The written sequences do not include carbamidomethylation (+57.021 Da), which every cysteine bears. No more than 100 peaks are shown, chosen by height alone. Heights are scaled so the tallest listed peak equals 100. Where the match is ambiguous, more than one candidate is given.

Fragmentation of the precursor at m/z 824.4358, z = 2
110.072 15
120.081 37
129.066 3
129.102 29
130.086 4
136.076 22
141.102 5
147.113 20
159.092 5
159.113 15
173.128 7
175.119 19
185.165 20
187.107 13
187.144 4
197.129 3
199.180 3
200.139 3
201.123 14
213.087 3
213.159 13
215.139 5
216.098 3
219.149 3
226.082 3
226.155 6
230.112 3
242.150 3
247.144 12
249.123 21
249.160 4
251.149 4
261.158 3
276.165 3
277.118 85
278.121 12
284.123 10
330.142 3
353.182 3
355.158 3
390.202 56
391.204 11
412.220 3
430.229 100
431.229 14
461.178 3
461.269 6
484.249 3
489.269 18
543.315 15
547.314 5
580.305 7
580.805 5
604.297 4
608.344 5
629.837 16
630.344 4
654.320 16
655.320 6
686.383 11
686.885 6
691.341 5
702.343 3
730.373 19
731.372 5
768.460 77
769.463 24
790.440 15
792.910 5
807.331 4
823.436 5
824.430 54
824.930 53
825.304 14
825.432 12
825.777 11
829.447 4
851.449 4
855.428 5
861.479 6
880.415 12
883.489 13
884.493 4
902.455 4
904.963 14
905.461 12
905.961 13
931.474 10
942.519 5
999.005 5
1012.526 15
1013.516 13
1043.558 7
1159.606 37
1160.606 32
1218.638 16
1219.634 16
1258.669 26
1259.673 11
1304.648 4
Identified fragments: 120.081 -> imm. F, 129.102 -> y1-H2O, 130.086 -> y1-NH3, 147.113 -> y1, 185.165 -> int IV-CO, 213.087 -> int DP, 213.159 -> int IV, 219.149 -> int VF-CO, 226.155 -> int PK, 247.144 -> int VF, 249.123 -> a2, 277.118 -> b2, 278.121 -> b2 M+1, 284.123 -> int PGE, 390.202 -> b3, 391.204 -> b3 M+1, 412.220 -> y4-H2O, 430.229 -> y4, 431.229 -> y4 M+1, 489.269 -> b4, 543.315 -> y5, 580.305 -> y10 2+, 580.805 -> y10 2+ M+1, 629.837 -> y11 2+, 630.344 -> y11 2+ M+1, 686.383 -> y12 2+, 686.885 -> y12 2+ M+1, 768.460 -> y7, 769.463 -> y7 M+1, 824.430 -> prec 2+, 824.930 -> prec 2+ M+1, 825.432 -> prec 2+ M+2, 880.415 -> b7, 883.489 -> y8, 884.493 -> y8 M+1, 1012.526 -> y9, 1159.606 -> y10, 1160.606 -> y10 M+1, 1218.638 -> b10, 1219.634 -> b10 M+1, 1258.669 -> y11, 1259.673 -> y11 M+1
Putative IDs:
1) FEIVFEDPKIPGEK [secure, 99%]
Elemental formula: C78H118N16O23
Calculated monoisotopic mass: 1646.8556 Da
Precursor error: +0.9 ppm
Share of listed intensity explained: 70%
Bond coverage: 9 of 13
Order not shown by the fragments: F1-E2, P8-K9, P11-E13

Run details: Sample organism: Homo sapiens. Precursor fragmentation: HCD.